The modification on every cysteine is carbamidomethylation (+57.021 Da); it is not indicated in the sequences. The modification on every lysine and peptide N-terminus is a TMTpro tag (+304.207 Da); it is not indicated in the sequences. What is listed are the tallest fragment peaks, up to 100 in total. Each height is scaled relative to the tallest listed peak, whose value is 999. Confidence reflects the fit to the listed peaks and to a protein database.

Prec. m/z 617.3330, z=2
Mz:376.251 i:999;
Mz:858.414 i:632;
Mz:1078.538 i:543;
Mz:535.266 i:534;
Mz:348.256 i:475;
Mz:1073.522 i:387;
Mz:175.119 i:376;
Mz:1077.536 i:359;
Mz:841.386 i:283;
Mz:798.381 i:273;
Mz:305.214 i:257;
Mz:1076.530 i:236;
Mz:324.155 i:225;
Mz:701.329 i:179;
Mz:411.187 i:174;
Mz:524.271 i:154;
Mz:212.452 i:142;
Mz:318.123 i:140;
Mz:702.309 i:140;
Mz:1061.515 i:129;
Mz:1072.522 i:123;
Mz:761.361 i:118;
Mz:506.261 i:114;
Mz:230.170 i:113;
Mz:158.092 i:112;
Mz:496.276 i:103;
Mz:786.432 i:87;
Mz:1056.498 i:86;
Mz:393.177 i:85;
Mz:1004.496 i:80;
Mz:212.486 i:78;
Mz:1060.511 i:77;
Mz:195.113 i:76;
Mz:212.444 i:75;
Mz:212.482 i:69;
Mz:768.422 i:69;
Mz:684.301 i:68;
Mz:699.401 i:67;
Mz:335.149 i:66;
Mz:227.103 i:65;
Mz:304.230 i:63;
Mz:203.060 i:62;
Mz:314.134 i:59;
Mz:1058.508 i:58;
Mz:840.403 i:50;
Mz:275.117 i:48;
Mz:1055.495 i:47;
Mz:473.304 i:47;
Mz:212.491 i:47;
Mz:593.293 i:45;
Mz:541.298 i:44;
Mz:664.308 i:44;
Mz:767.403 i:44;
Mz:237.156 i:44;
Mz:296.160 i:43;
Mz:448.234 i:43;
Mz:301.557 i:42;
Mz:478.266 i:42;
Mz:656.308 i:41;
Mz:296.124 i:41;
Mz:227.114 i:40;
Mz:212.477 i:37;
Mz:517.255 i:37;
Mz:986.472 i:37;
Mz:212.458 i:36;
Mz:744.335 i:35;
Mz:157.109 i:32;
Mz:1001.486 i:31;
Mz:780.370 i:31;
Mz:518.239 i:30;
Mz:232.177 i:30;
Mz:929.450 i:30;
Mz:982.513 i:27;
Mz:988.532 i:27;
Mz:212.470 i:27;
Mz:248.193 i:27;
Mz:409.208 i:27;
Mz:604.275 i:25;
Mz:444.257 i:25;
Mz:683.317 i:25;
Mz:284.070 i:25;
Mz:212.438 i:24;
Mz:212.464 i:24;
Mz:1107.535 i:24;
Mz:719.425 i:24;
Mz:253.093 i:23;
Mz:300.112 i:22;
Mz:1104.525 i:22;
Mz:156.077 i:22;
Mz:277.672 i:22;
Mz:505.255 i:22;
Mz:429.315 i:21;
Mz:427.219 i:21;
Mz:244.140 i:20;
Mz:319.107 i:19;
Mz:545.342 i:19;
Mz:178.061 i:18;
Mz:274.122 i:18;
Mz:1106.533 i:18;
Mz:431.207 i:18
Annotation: 376.251 is b1, 858.414 is y7, 535.266 is y4, 348.256 is a1, 175.119 is y1, 841.386 is y7-NH3, 305.214 is intact tag, 324.155 is int. PPE, 411.187 is int. PPES, 524.271 is int. PPESL, 318.123 is y2-NH3, 761.361 is y6, 158.092 is y1-NH3, 786.432 is b5, 195.113 is int. PP, 768.422 is b5-H2O, 684.301 is int. PPESLC, 699.401 is b4, 335.149 is y2, 227.103 is int. PE, 314.134 is int. PES, 840.403 is y7-H2O, 473.304 is b2, 664.308 is y5, 448.234 is y3, 296.124 is int. PES-H2O, 517.255 is y4-H2O, 744.335 is y6-NH3, 157.109 is y1-H2O, 518.239 is y4-NH3, 427.219 is int. PESL, 274.122 is int. LC, 431.207 is y3-NH3
Peptide call: APPESLCR
Posterior probability: 99%
PTMs: only the fixed ones | Precursor mass error: +0.5 ppm | Explained intensity: 53% | Bond coverage: 7 of 7 | Protein: N(G),N(G)-dimethylarginine dimethylaminohydrolase 1 (Ddah1, O08557) | Neutral mass: 1232.651 Da

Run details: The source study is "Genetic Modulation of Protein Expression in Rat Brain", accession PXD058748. In terms of species, the sample is from Rattus norvegicus. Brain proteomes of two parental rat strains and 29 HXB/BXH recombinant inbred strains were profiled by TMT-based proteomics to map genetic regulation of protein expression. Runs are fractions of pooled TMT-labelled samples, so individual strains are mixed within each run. Sample conditions: material: whole brain. Protein cleavage by trypsin. Instrument used: Orbitrap Fusion. Fragmentation used: HCD.